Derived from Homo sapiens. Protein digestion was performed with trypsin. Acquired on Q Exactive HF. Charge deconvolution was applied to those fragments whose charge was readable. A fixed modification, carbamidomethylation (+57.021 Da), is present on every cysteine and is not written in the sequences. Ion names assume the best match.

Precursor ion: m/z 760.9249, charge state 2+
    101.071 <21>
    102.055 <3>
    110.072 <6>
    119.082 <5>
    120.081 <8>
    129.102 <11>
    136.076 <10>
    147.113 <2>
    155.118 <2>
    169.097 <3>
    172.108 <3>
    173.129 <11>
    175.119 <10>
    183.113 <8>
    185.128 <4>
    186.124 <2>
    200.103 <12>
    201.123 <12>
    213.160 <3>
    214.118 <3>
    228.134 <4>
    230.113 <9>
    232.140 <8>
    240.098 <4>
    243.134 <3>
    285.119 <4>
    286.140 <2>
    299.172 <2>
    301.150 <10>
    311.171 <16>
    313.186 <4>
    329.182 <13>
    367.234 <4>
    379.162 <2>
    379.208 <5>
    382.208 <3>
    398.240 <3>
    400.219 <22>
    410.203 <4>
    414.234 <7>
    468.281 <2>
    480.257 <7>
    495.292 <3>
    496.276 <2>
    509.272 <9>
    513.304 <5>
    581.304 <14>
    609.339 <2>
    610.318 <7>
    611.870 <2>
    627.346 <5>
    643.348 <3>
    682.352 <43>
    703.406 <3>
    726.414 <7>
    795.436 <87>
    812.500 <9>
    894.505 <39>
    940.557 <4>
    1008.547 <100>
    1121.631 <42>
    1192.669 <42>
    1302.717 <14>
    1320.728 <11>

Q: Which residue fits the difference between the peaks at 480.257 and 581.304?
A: The separation is 101.047, consistent with threonine (T) at residue mass 101.048.

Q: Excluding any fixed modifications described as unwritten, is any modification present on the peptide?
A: Modifications to report: none.

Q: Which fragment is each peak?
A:
imm. Q 101.071
imm. F 120.081
internal QA-CO 172.108
a2 173.129
y1 175.119
b2-H2O 183.113
internal AL 185.128
internal NV-CO 186.124
internal QA 200.103
b2 201.123
internal VL 213.160
internal NV 214.118
internal LN 228.134
internal TQ 230.113
y2 232.140
internal ALN 299.172
internal TQA 301.150
b3-H2O 311.171
internal QAL 313.186
b3 329.182
y3 379.208
b4-H2O 382.208
internal ALNV 398.240
b4 400.219
internal TQAL 414.234
y4 480.257
b5-H2O 495.292
b5-NH3 496.276
b5 513.304
y5 581.304
b6-H2O 609.339
b6-NH3 610.318
b6 627.346
y6 682.352
b7 726.414
y7 795.436
y8 894.505
y9 1008.547
y10 1121.631
y11 1192.669
y12-H2O 1302.717
y12 1320.728

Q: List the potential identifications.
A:
1) VTQALNVLTTTFGR | 0.99

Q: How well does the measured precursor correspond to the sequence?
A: That is an error of -0.4 ppm, since the calculated m/z is 760.9252.

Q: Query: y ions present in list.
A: y1, y2, y3, y4, y5, y6, y7, y8, y9, y10, y11 and y12.

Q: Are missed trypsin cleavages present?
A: There are none.

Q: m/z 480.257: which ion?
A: The peak at m/z 480.257 belongs to y4, i.e. the last 4 residues (TFGR), charge 1+.